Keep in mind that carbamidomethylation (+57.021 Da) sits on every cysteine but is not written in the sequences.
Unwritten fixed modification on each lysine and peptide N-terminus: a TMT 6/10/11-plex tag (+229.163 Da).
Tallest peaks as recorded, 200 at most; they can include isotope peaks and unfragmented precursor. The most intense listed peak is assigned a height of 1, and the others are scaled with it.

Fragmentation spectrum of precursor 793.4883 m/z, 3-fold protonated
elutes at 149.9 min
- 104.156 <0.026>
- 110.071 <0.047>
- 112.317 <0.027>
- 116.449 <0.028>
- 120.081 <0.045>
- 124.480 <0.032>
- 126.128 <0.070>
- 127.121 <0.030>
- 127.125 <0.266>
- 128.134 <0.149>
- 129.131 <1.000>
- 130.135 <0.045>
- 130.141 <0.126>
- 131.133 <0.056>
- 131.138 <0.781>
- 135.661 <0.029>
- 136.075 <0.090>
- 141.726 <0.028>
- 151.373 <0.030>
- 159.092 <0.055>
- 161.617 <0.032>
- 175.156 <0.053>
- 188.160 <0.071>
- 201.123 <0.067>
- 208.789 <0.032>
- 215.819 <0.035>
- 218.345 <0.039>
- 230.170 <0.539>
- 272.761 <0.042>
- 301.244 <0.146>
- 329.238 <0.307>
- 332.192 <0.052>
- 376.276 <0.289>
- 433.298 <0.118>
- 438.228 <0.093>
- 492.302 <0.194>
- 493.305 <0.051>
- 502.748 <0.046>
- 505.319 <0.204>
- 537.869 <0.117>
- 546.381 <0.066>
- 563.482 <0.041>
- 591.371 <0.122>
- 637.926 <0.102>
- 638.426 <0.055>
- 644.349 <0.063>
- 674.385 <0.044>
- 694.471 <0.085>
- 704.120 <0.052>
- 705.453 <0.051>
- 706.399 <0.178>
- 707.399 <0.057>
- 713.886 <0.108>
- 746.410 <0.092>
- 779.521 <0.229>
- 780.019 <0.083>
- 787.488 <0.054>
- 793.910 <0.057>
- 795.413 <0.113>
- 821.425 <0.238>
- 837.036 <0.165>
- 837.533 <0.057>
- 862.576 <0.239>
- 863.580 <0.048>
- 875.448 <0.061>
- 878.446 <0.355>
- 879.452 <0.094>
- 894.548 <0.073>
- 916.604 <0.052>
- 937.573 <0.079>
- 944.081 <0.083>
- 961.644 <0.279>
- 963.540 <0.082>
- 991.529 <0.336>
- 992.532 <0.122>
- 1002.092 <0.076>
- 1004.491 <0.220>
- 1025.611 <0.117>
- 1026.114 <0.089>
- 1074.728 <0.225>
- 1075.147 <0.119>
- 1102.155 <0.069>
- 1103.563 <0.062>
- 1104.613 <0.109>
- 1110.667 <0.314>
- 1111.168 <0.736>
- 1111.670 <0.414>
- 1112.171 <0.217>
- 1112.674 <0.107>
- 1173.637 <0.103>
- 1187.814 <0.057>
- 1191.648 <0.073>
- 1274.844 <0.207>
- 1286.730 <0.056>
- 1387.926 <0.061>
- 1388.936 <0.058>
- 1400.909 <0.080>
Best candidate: VYVDDGLISLLVKEK
Confidence: very strong, 99%
Monoisotopic mass: 2377.4441 Da; Mass error: -0.4 ppm; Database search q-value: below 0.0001; Measured neutral mass: 2377.443 Da; Stretches of unproven order: none
What each peak is: 376.276 is y1; 505.319 is y2; 862.576 is y3; 961.644 is y4; 1074.728 is y5; 537.869 is y5(2+); 1187.814 is y6; 1274.844 is y7; 637.926 is y7(2+); 1387.926 is y8; 694.471 is y8(2+); 779.521 is y10(2+); 837.036 is y11(2+); 894.548 is y12(2+); 944.081 is y13(2+); 1025.611 is y14(2+); 329.238 is b1; 492.302 is b2; 591.371 is b3; 706.399 is b4; 821.425 is b5; 878.446 is b6; 991.529 is b7; 1104.613 is b8; 1191.648 is b9; 937.573 is b13(2+); 1002.092 is b14(2+); 1173.637 is b9-H2O; 1286.730 is b10-H2O; 301.244 is a1; 963.540 is a7; 787.488 is p-H2O(3+); 201.123 is internal IS; 136.075 is immonium Y; 230.170 is tag ion; 126.128 is tag reporter; 127.121 is tag reporter; 127.125 is tag reporter; 128.134 is tag reporter; 129.131 is tag reporter; 130.135 is tag reporter; 130.141 is tag reporter; 131.133 is tag reporter; 131.138 is tag reporter; 493.305 is b2 isotope; 638.426 is y7(2+) isotope; 707.399 is b4 isotope; 780.019 is y10(2+) isotope; 837.533 is y11(2+) isotope; 863.580 is y3 isotope; 879.452 is b6 isotope; 992.532 is b7 isotope; 1026.114 is y14(2+) isotope; 1388.936 is y8 isotope

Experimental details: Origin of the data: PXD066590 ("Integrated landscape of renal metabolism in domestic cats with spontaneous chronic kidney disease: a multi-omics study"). Organism of origin: Felis catus. Sample conditions: material: kidney medulla. Cleaved with trypsin. The instrument was Orbitrap Fusion Lumos.